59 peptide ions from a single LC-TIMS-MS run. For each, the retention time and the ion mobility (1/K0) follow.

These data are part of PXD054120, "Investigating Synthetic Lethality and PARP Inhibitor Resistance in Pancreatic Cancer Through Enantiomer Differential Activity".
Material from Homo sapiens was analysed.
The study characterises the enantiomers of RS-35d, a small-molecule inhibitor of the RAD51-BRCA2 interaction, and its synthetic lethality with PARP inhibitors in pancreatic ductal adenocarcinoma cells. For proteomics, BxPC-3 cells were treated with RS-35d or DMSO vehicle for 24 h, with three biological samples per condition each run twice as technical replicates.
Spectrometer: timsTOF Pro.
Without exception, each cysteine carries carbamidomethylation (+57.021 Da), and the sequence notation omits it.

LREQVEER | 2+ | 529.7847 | 11.9 min | 0.865
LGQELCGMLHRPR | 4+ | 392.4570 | 26.0 min | 0.712
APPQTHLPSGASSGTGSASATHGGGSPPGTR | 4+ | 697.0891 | 18.0 min | 0.990
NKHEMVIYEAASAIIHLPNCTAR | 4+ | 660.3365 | 42.4 min | 0.960
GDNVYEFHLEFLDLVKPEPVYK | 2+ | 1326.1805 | 50.7 min | 1.344
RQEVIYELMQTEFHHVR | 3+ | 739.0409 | 37.4 min | 0.963
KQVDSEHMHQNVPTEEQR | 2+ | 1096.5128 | 13.7 min | 1.155
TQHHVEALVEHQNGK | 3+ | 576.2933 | 12.5 min | 0.856
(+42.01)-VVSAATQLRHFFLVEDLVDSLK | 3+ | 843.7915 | 47.0 min | 1.022
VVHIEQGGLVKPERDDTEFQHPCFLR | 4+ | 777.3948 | 31.5 min | 0.977
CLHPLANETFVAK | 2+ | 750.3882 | 26.6 min | 1.041
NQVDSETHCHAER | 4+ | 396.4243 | 7.7 min | 0.707
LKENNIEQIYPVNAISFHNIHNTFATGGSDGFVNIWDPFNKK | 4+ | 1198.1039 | 50.0 min | 1.302
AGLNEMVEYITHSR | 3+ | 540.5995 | 42.4 min | 0.817
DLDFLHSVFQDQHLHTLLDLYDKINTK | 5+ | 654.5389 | 55.8 min | 0.898
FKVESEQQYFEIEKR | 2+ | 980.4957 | 29.2 min | 1.162
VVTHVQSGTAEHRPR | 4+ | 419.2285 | 7.7 min | 0.733
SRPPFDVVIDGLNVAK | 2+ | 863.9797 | 43.2 min | 1.151
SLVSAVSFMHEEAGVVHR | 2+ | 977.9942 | 36.1 min | 1.236
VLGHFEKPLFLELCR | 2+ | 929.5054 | 39.1 min | 1.176
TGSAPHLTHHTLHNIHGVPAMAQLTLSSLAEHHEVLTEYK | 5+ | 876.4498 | 38.0 min | 1.072
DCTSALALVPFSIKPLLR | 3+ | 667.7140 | 54.6 min | 0.994
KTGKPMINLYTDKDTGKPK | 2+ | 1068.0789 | 16.4 min | 1.171
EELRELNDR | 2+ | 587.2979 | 16.8 min | 0.891
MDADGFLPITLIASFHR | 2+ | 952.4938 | 57.3 min | 1.167
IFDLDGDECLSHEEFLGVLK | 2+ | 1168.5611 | 49.5 min | 1.319
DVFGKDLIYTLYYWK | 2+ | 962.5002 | 56.6 min | 1.186
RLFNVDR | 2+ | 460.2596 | 19.1 min | 0.807
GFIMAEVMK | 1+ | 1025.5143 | 37.9 min | 1.176
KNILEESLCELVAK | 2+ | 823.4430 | 45.5 min | 1.091
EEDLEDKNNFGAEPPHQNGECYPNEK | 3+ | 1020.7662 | 24.0 min | 1.006
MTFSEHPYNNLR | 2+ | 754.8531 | 25.3 min | 1.019
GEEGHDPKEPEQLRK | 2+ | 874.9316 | 12.4 min | 1.070
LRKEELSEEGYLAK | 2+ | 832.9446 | 21.2 min | 1.072
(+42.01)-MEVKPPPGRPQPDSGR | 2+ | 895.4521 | 21.9 min | 1.069
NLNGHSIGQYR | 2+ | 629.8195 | 16.9 min | 0.942
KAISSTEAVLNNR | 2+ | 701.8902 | 18.9 min | 0.996
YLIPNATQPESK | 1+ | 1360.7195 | 27.3 min | 1.307
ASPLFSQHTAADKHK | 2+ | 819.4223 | 13.2 min | 1.068
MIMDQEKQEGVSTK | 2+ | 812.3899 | 19.0 min | 1.052
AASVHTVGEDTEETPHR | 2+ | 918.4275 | 15.0 min | 1.112
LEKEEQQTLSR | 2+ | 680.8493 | 13.9 min | 0.986
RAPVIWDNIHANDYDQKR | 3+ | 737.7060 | 25.8 min | 0.890
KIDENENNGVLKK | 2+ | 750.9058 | 13.3 min | 1.008
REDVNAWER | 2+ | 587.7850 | 17.4 min | 0.890
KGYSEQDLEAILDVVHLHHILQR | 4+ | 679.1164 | 45.2 min | 0.918
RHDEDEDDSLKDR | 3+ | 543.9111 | 7.7 min | 0.841
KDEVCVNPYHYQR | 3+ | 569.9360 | 19.8 min | 0.836
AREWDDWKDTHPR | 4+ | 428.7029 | 19.6 min | 0.726
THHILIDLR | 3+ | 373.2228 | 23.1 min | 0.761
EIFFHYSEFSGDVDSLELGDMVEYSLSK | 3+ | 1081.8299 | 58.8 min | 1.073
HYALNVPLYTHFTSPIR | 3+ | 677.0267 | 38.9 min | 0.958
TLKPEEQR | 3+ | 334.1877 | 7.8 min | 0.709
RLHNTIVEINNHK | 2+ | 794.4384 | 14.5 min | 1.047
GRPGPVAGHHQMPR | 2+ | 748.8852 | 11.2 min | 1.027
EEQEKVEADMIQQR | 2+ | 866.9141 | 19.5 min | 1.054
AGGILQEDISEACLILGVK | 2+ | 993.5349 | 56.8 min | 1.185
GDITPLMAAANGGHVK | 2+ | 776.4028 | 28.9 min | 1.132
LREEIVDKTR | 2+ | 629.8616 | 14.5 min | 0.922